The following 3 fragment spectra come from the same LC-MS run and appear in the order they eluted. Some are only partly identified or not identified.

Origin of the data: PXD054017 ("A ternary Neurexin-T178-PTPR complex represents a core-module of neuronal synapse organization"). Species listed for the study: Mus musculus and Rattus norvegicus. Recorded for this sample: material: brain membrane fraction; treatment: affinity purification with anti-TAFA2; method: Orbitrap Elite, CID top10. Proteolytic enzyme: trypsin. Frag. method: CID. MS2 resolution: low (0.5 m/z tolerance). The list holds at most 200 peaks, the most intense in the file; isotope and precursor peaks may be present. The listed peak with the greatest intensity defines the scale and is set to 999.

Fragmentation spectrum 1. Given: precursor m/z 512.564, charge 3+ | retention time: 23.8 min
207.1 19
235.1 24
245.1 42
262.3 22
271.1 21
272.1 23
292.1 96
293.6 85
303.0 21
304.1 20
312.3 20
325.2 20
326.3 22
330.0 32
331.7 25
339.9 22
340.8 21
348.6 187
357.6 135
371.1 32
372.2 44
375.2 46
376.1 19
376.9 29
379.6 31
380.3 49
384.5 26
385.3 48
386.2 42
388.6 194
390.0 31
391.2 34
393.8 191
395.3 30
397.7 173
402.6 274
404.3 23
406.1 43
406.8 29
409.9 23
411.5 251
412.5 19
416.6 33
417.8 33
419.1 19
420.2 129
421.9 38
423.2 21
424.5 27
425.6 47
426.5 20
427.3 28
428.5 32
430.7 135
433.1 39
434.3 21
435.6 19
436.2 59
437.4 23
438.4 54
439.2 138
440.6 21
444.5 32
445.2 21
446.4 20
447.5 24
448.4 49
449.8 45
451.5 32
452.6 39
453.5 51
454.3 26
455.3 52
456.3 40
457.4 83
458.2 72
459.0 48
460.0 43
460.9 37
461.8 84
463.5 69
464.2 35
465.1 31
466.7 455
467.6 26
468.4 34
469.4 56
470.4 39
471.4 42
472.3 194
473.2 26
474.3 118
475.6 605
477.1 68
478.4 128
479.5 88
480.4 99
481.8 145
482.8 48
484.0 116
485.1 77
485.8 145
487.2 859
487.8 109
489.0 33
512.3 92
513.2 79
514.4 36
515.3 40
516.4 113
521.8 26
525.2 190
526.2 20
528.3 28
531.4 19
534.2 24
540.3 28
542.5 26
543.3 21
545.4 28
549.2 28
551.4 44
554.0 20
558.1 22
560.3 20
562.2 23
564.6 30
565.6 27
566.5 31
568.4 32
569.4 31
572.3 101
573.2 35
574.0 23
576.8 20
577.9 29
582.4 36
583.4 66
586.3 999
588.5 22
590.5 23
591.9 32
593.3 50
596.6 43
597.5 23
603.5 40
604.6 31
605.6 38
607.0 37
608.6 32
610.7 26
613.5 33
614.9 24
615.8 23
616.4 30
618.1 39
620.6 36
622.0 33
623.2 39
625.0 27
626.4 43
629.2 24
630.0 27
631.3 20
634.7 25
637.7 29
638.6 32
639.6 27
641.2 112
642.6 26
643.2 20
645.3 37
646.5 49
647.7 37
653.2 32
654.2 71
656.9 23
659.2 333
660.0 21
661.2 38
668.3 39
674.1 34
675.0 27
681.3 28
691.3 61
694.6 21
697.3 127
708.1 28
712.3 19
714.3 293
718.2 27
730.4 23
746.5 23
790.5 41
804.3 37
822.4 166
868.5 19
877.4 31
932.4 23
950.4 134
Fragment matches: 372.2: y3; 487.2: y4; 586.3: y5; 714.3: y6; 357.6: y6 2+; 877.4: y7; 439.2: y7 2+; 271.1: b2; 572.3: b5; 659.2: b6; 822.4: b7; 411.5: b7 2+; 950.4: b8; 475.6: b8 2+; 525.2: b9 2+; 697.3: y6-NH3; 348.6: y6-H2O 2+; 402.6: b7-H2O 2+; 466.7: b8-H2O 2+; 516.4: b9-H2O 2+; 573.2: b5 iso1
ID: NRDEGSYQVDQS[Dehydrated]R
Confidence: possible
Could also be: NRDEGSYQVD[Dehydrated]QSR (unlikely)
The peaks do not settle the modification site.

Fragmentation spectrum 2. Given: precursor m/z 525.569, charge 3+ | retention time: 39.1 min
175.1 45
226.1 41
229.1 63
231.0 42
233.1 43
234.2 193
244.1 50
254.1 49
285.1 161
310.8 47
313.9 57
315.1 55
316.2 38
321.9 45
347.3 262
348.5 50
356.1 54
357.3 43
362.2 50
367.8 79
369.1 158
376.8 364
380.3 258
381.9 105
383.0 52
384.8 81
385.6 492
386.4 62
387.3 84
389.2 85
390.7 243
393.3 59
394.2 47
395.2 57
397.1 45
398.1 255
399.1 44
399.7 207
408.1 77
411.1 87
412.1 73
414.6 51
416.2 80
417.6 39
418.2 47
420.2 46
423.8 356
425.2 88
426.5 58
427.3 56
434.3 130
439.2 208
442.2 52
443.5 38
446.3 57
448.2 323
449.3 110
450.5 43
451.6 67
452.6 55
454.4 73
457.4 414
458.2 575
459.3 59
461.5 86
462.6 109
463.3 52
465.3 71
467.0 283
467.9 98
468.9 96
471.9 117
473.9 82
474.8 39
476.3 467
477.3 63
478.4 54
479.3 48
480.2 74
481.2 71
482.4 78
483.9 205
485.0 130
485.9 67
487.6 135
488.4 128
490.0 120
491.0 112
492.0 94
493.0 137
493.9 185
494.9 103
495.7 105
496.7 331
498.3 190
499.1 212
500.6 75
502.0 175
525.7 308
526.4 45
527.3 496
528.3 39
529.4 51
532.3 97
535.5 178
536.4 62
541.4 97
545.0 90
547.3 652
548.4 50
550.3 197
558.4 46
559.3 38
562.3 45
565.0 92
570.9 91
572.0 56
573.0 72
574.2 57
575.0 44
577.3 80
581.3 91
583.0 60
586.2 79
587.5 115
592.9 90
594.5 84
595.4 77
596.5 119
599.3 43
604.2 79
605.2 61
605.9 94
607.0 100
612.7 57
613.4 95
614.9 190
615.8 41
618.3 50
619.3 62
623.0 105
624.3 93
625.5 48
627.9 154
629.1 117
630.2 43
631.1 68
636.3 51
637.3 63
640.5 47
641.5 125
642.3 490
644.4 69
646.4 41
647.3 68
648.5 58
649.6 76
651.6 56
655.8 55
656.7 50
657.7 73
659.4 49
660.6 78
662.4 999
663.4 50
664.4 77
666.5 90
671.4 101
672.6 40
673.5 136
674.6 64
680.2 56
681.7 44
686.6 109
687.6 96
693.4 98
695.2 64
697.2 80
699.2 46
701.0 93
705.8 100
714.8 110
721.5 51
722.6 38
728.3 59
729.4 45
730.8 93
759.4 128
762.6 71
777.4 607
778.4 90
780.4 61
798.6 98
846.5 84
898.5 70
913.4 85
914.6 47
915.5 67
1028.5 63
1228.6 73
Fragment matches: 234.2: y2; 347.3: y3; 476.3: y4; 547.3: y5; 662.4: y6; 777.4: y7; 389.2: y7 2+; 846.5: y8; 423.8: y8 2+; 285.1: b2; 398.1: b3; 642.3: b5; 399.7: b7 2+; 913.4: b8; 457.4: b8 2+; 1028.5: b9; 550.3: b10 2+; 1228.6: b11; 614.9: b11 2+; 671.4: b12 2+; 714.8: b13 2+; 644.4: y6-H2O; 624.3: b5-H2O; 448.2: b8-H2O 2+; 541.4: b10-H2O 2+; 605.9: b11-H2O 2+; 380.3: b3-H2O or y7-H2O 2+; 458.2: y4-H2O or y9-H2O 2+; 399.1: b3 iso1; 477.3: y4 iso1; 548.4: y5 iso1; 625.5: b5-H2O iso1; 663.4: y6 iso1; 778.4: y7 iso1; 914.6: b8 iso1
ID: HFLEDSS[Dehydrated]DDAELSK
Confidence: possible
Could also be: HFLEDS[Dehydrated]SDDAELSK (unlikely); HFLE[Dehydrated]DSSDDAELSK (unlikely)
The peaks do not settle the modification site.

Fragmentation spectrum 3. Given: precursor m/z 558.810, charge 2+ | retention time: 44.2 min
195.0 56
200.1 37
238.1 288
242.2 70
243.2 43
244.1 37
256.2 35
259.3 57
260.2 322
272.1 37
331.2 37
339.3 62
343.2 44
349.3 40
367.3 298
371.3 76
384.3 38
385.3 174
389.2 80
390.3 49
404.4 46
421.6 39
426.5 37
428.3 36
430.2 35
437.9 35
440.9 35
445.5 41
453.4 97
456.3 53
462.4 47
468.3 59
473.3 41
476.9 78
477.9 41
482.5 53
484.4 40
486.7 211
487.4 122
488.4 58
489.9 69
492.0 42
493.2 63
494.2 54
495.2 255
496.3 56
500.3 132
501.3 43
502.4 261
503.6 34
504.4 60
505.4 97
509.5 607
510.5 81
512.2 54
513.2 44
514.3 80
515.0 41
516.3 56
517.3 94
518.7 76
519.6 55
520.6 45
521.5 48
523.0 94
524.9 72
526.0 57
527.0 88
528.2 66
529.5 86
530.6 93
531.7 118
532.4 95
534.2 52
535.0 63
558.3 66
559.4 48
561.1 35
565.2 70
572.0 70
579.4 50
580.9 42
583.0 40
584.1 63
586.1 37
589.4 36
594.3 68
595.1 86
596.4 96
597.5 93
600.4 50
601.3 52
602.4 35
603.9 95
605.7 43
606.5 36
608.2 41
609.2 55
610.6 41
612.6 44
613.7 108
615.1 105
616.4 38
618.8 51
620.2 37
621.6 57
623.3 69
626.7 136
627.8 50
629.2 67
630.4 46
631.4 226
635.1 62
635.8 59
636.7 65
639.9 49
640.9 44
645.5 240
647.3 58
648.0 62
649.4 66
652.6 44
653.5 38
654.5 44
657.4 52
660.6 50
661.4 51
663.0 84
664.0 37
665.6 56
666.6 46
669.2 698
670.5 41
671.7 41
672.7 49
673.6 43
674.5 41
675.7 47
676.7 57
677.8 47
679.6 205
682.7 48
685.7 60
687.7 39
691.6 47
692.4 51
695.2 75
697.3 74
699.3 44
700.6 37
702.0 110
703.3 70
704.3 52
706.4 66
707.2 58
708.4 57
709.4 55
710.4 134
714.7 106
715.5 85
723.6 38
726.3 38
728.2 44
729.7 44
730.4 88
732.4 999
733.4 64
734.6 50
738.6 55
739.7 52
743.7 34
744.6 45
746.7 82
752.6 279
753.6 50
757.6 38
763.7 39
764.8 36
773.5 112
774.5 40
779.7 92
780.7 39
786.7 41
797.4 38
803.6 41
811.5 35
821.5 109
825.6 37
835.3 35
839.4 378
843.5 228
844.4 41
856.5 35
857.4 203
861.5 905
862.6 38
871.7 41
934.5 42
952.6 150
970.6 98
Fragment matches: 260.2: y2; 389.2: y3; 502.4: y4; 631.4: y5; 732.4: y6; 861.5: y7; 256.2: b2; 385.3: b3; 857.4: b7; 970.6: b8; 715.5: y6-NH3; 843.5: y7-H2O; 238.1: b2-H2O; 468.3: b4-H2O; 710.4: b6-H2O; 839.4: b7-H2O; 952.6: b8-H2O; 503.6: y4 iso1; 733.4: y6 iso1; 862.6: y7 iso1
ID: [Formyl]-VKETELELK
Confidence: probable
Could also be: VK[Formyl]ETELELK (unlikely)
The peaks do not settle the modification site.